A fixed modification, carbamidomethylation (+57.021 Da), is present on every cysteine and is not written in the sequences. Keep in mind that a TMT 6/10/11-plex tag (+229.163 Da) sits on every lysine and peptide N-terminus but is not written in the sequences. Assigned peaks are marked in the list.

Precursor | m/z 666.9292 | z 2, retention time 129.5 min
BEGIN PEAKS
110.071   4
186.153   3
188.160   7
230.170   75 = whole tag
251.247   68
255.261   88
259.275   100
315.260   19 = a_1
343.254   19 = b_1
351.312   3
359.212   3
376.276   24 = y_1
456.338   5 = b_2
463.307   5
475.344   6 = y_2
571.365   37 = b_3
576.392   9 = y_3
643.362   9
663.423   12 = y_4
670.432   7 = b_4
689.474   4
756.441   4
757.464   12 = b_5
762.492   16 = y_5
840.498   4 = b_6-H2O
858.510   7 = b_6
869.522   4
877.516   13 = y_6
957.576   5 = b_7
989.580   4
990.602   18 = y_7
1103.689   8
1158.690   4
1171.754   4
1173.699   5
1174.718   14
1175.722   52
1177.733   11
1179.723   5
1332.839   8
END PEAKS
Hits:
#1 ILDVSTVK | firm
Modifications: only the fixed ones; Molecular formula: C55[13C]8H111N11[15N]2O17; Calculated monoisotopic mass: 1331.8430 Da; Mass error: +0.6 ppm; Matched intensity: 41%; Bonds covered: 7 of 7; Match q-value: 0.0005; Protein's organism: Mytilus galloprovincialis; Observed mass: 1331.844 Da

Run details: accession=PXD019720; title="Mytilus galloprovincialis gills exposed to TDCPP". The sample derives from Mytilus galloprovincialis. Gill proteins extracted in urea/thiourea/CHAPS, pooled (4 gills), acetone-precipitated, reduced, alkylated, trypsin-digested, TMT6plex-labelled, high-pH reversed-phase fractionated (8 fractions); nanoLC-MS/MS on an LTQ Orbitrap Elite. Experimental condition: run type: fraction series; material: gills; mixed conditions: control, solvent control (acetone) and TDCPP 10 µg/L at 7 and 28 days; extract: high pH reversed-phase peptide fraction; fraction: fraction 6. Cleavage enzyme: trypsin. The experiment used LTQ Orbitrap Elite as its mass spectrometer.